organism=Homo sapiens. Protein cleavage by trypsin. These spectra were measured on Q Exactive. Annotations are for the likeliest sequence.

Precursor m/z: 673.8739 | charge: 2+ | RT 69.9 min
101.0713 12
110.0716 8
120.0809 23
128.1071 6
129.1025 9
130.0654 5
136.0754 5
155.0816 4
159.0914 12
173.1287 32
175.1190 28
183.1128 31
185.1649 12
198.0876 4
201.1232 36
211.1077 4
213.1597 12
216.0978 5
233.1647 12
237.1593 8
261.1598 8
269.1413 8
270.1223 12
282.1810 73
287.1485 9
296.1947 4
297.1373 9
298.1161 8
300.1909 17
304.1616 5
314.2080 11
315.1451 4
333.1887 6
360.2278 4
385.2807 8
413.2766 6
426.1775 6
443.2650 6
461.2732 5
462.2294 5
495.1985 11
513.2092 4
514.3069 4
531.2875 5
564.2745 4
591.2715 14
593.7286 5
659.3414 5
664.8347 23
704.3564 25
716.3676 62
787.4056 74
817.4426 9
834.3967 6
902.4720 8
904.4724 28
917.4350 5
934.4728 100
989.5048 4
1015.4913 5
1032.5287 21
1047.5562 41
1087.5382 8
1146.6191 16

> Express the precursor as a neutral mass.
Taking the proton mass 1.00728 off the m/z and then multiplying by 2 gives 1345.733 Da.

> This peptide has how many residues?
Length: 12 residues.

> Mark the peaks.
934.47 y8, 787.41 y7, 282.18 b3-H2O, 716.37 y6, 1047.56 y9, 201.12 b2, 173.13 a2, 183.11 b2-H2O, 175.12 y1, 120.08 Imm-F, 300.19 b3, 1146.62 y10, 233.16 internal LF-CO, 185.16 internal VL-CO, 213.16 internal VL, 101.07 Imm-Q, 314.21 internal TVL, 385.28 a4, 261.16 internal LF, 413.28 b4, 304.16 y2, 659.34 y5, 531.29 y4, 461.27 internal TVLF, 360.23 internal VLF, 296.19 internal TVL-H2O

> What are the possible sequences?
VTVLFAGQNIER (confidence 99%)

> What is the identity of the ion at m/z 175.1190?
m/z 175.1190 is identified as y1, representing the last residue (R), charge 1+.